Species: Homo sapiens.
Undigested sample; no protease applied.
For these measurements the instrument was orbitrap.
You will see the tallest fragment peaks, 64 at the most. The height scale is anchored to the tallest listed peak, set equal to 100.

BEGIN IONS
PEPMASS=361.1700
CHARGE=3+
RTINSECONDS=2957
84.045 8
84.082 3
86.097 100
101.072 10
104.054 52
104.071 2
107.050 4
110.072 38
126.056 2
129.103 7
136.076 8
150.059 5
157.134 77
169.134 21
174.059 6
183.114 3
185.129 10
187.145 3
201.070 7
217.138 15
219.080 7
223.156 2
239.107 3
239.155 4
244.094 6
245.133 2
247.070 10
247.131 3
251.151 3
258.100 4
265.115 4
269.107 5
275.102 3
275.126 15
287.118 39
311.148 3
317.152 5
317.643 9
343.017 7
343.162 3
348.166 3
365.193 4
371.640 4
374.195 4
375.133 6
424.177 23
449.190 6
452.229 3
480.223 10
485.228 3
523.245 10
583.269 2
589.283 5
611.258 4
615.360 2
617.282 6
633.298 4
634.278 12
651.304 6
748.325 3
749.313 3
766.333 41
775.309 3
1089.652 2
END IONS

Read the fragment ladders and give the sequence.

Precursor: m/z 361.1700; charge: 3+; neutral mass: 1080.488 Da.

The y ions, taken from the C-terminus, build up from water plus a proton (19.018):
y1 150.059: +131.041 = M
y2 287.118: +137.059 = H
y3 424.177: +137.059 = H
y4 523.245: +99.068 = V
y5 651.304: +128.059 = Q
y6 766.333: +115.029 = D
Last y ion to MH+: 315.16 = a gap that this step does not resolve

These singly charged ions give only part of the sequence: [315.16]DQVHHM.

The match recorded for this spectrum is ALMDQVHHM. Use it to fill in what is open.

ALM weighs 315.162, for the gap of 315.16.
The whole peptide comes to 1080.484 Da, against 1080.488 measured.

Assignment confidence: very strong
Annotated peaks:
84.045,Imm-Q-NH3
86.097,Imm-L/I
101.072,Imm-Q
104.054,Imm-M
110.072,Imm-H
150.059,y1
157.134,a2
185.129,b2
217.138,LM-CO internal
244.094,DQ internal
245.133,LM internal
247.131,HH-CO internal
269.107,y2-H2O
275.126,HH internal
287.118,y2
317.643,y5-NH3 2+
343.162,DQV internal
365.193,QVH internal
374.195,VHH internal
375.133,MDQ internal
424.177,y3
449.190,y7 2+
480.223,DQVH internal
523.245,y4
634.278,y5-NH3
651.304,y5
748.325,y6-H2O
766.333,y6